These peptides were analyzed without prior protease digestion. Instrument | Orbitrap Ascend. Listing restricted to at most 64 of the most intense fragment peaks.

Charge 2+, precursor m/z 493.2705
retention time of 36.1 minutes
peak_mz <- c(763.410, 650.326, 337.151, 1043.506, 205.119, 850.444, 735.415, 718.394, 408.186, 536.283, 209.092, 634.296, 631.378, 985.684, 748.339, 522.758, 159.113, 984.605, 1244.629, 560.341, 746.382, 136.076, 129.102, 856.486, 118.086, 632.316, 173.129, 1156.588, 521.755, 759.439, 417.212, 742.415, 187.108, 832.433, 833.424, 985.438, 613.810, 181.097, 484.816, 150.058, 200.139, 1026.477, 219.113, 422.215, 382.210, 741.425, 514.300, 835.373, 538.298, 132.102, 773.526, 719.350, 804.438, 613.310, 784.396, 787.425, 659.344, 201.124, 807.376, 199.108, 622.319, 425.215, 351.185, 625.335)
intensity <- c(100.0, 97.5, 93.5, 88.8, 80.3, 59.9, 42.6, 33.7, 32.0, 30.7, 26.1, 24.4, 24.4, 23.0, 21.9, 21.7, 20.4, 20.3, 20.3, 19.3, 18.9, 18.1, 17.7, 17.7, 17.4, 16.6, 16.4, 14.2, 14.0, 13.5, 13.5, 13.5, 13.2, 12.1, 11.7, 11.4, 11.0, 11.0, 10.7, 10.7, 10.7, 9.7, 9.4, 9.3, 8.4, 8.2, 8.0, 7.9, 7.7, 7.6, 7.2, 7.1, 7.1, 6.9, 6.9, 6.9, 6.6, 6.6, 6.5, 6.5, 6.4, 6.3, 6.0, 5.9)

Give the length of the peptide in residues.
Its length is 9 residues.

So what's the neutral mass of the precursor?
It comes to 984.526 Da, via (m/z − 1.00728) × 2.

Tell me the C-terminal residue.
Valine, V.

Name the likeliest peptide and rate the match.
EPQAKNISV
How sure: 99%

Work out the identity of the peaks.
118.086: y1, 205.119: y2, 560.341: y5, 631.378: y6, 759.439: y7, 856.486: y8, 187.108: y2-18, 741.425: y7-18, 742.415: y7-17, 209.092: b2-18, 337.151: b3-18, 408.186: b4-18, 536.283: b5-18, 650.326: b6-18, 763.410: b7-18, 382.210: b7-18^2, 850.444: b8-18, 199.108: a2, 173.129: int. IS-28, 200.139: int. AK, 201.124: int. IS